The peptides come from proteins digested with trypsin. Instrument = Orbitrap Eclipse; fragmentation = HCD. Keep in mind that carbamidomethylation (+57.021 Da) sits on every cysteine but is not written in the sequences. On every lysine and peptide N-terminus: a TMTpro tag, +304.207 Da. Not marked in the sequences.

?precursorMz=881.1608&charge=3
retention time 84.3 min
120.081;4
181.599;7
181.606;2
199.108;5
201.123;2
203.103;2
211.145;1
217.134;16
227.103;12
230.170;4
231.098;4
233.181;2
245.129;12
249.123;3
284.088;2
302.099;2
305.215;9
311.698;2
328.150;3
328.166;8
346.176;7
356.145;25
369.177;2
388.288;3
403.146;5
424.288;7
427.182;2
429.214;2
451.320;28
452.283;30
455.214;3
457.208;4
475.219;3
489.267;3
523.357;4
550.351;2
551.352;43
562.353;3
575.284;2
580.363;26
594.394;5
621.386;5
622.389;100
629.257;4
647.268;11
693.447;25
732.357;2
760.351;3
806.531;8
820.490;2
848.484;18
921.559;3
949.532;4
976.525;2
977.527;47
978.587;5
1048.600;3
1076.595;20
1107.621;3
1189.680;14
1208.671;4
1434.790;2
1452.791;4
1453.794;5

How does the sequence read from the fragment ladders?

The neutral mass is 2640.461 Da for the 3+ precursor at m/z 881.1608.

Reading from the C-terminal end, the y series starts at water plus a proton (19.018):
y1 451.320: +432.302 = K(+304.21)
y2 580.363: +129.043 = E
y3 693.447: +113.084 = L/I
y4 806.531: +113.084 = L/I
y5 921.559: +115.028 = D
y6 978.587: +57.028 = G
y7 1107.621: +129.034 = E
y8 1208.671: +101.050 = T
y10 1452.791: +244.120 = a gap that may be F + P, or L/I + M (this step gives no order)
The gap from the last y ion to the whole peptide (MH+) is 1188.68, which corresponds to a gap, left open

We read the b series from the N-terminus, starting from a proton (1.007):
b1 452.283: +451.276 = F with the terminal +304.21
b2 551.352: +99.069 = V
b3 622.389: +71.037 = A
b5 848.484: +226.095 = a gap that may be E + P (this step gives no order)
b6 977.527: +129.043 = E
b7 1076.595: +99.068 = V
b8 1189.680: +113.085 = L/I

Combined: FVA{226.095}EVL{244.120}TEGDLLEK. These steps give only the mass of each gap. L is written for L/I.

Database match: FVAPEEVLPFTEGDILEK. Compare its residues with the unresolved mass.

Gap 226.095 -> PE (226.095)
Gap 244.120 -> PF (244.121)
Peptide mass: 2640.455 Da (calculated).

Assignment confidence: almost certain
Assignments: 622.389 (b3), 977.527 (b6), 551.352 (b2), 452.283 (b1), 451.320 (y1), 580.363 (y2), 693.447 (y3), 356.145 (internal PEE), 1076.595 (b7), 848.484 (b5), 217.134 (internal PF-CO), 1189.680 (b8), 227.103 (internal PE), 245.129 (internal PF), 647.268 (internal PFTEGD), 305.215 (intact tag), 328.166 (internal PFT-H2O), 806.531 (y4), 424.288 (a1), 346.176 (internal PFT), 978.587 (y6), 1453.794 (y10 13C), 594.394 (a3), 403.146 (internal TEGD), 199.108 (internal PE-CO), 1208.671 (y8), 1452.791 (y10), 523.357 (a2), 949.532 (a6), 231.098 (internal TE), 120.081 (Imm-F), 475.219 (internal PFTE), 1048.600 (a7), 921.559 (y5), 1107.621 (y7), 562.353 (y2-H2O), 249.123 (internal FT), 455.214 (internal PEEV), 820.490 (a5), 203.103 (internal TE-CO), 427.182 (internal APEE), 284.088 (internal EGD-H2O), 302.099 (internal EGD), 1434.790 (y10-H2O), 211.145 (internal LP)